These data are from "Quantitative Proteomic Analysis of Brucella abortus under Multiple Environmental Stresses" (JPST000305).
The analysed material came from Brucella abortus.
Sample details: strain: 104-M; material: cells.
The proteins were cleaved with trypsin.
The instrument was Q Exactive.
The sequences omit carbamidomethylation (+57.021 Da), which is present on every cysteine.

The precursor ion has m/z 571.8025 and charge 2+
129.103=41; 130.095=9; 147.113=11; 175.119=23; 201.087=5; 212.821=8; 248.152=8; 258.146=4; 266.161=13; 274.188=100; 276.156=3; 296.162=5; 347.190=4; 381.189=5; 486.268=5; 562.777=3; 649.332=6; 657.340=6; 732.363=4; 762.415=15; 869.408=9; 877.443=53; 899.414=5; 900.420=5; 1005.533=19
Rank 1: HKDIYPDVR
How sure: 99%
Mods: none
Formula: C51H79N15O15
Precursor error: +2.1 ppm
Matched intensity: 69%
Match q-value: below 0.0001
Protein: Hypothetical sulfate ABC transporter, sulfate-binding protein (BruAb1_1330, Q57CH1)
Position in protein: 294-302
Species: Brucella abortus
Observed mass: 1141.590 Da
Peak labels:
175.119 → y1
248.152 → b2-H2O
266.161 → b2
274.188 → y2
381.189 → b3
486.268 → y4
649.332 → y5
657.340 → b5
762.415 → y6
877.443 → y7
1005.533 → y8